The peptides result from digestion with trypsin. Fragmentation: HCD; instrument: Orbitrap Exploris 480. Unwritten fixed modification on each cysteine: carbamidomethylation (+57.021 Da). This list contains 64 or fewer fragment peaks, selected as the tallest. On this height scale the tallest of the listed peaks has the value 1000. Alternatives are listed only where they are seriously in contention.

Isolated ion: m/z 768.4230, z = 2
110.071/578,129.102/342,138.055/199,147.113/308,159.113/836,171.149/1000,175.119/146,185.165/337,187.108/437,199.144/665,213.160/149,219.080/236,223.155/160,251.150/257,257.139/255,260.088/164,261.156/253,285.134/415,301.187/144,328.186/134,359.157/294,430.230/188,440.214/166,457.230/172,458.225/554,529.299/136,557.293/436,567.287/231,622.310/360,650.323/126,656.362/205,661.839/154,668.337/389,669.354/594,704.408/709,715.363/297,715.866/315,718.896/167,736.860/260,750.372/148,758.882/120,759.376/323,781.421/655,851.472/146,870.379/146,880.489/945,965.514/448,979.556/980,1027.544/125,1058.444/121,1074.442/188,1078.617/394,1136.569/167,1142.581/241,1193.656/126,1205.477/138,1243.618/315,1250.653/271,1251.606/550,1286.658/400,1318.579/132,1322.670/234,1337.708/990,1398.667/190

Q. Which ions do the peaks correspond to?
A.
y1: 147.11
y3: 301.19
y4: 430.23
y5: 567.29
y6: 668.34
y7: 781.42
y8: 880.49
y9: 979.56
y10: 1078.62
y11: 1193.66
y13: 1337.71
y13^2: 669.35
y14^2: 718.90
b2: 199.14
b5: 458.23
b6: 557.29
b7: 656.36
y1-18: 129.10
y6-18: 650.32
b5-18: 440.21
a2: 171.15
a6: 529.30
int. VS-28: 159.11
int. VI-28: 185.17
int. VS: 187.11
int. VI: 213.16
int. SGD: 260.09
int. VSGD: 359.16
imm H: 110.07

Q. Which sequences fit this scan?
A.
1. VVSGDVVVITHEGPK [99%]

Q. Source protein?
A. Dihydroxy-acid dehydratase (ilvD, Q8A608, Bacteroides thetaiotaomicron), residues 468 to 482; the same sequence is also encoded elsewhere (other genes: 2).

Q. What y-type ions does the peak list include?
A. y1, y3, y4, y5, y6, y7, y8, y9, y10, y11, y13 and y14.

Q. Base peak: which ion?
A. The peak at m/z 171.149 is the ion a2, which here means the first 2 residues (VV), charge 1+, minus CO.

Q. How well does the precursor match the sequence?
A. Since the calculated m/z is 768.4250, the error works out to -2.6 ppm.